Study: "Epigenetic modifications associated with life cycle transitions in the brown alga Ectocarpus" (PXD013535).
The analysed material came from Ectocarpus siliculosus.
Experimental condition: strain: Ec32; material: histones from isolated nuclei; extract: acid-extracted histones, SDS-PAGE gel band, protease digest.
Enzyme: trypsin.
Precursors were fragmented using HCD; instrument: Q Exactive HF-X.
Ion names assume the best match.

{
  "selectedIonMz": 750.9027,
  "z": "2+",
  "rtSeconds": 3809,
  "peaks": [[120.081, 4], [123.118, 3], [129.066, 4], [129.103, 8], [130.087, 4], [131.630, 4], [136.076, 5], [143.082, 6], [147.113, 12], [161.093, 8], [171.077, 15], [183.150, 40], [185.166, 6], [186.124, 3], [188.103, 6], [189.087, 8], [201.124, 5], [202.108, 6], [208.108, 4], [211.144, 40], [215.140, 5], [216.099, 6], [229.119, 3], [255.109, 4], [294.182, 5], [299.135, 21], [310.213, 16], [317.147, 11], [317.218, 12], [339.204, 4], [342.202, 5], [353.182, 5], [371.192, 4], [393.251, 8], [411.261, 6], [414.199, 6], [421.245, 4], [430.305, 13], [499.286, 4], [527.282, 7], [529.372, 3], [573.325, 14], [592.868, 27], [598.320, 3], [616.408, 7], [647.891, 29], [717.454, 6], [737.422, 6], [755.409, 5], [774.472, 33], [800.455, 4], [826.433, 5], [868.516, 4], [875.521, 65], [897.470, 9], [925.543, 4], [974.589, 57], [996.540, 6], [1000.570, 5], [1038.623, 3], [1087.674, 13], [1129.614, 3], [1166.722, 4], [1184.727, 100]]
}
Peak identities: 826.433 y8 | 897.470 y9 +A | 996.540 y10 +V | 229.119 b2 +LD | 342.202 b3 +L | 201.124 a2 | 120.081 imm F | 136.076 imm Y
Top hit: LDLYVAAAGFHPAR, probability 85%; ELQESLNIPESIK isolated at M+1, probability 5%
Share of listed intensity explained: 6% | Backbone bonds with an ion: 5 of 13 | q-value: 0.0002 | Precursor neutral mass: 1499.791 Da | Order not fixed by the main ion series: L1-D2, A7-R14